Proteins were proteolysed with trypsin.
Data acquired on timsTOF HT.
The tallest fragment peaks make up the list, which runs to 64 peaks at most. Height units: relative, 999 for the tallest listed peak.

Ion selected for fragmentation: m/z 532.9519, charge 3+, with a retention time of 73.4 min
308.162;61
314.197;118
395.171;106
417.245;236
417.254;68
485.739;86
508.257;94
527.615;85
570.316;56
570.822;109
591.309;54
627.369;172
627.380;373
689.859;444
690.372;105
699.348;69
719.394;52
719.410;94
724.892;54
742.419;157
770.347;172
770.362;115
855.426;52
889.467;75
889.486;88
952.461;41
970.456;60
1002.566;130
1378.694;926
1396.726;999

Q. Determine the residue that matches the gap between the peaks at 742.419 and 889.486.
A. The match is phenylalanine (F): gap 147.067, residue mass 147.068.

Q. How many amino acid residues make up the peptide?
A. The peptide has 13 residues.

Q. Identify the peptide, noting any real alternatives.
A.
1. SIQEHIFDPLLER (very strong)

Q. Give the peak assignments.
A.
y5^2+: 314.197
int(QEH): 395.171
y3: 417.245
b8^2+: 485.739
int(IQEH): 508.257
y9^2+: 570.316
y5: 627.380
y11-H2O^2+: 689.859
y6: 742.419
b7: 855.426
y7: 889.486
b8-H2O: 952.461
b8: 970.456
y8: 1002.566
y11-H2O: 1378.694
y11: 1396.726

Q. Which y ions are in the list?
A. y3, y5, y6, y7, y8, y9 and y11.

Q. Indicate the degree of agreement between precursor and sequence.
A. Since the calculated m/z is 532.9509, the error works out to +1.9 ppm.